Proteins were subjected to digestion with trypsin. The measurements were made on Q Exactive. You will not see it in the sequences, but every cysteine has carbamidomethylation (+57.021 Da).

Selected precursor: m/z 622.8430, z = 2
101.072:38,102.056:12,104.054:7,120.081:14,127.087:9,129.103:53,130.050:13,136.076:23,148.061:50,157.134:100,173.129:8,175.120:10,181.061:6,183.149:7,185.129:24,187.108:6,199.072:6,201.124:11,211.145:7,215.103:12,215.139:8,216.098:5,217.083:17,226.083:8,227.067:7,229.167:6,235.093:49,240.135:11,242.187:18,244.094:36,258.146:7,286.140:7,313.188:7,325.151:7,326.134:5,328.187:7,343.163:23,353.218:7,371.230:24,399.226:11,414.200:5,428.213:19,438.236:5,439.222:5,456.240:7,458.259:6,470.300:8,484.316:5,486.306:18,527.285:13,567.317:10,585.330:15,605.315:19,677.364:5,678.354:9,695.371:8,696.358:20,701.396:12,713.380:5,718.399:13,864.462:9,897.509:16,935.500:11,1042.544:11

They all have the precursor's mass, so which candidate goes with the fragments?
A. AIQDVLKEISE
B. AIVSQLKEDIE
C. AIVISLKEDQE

Option A, AIQDVLKEISE.

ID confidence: near certain, 99%
Annotated peaks: 101.072 = Q immonium | 102.056 = E immonium | 130.050 = y1-H2O | 148.061 = y1 | 157.134 = a2 | 185.129 = b2 | 217.083 = y2-H2O | 235.093 = y2 | 313.188 = b3 | 328.187 = int(DVL) | 343.163 = int(QDV) | 353.218 = int(LKE-H2O) | 371.230 = int(LKE) | 428.213 = b4 | 458.259 = int(KEIS) | 470.300 = int(VLKE) | 484.316 = int(LKEI) | 527.285 = b5 | 605.315 = y5 | 718.399 = y6 | 897.509 = b8 | 1042.544 = y9-H2O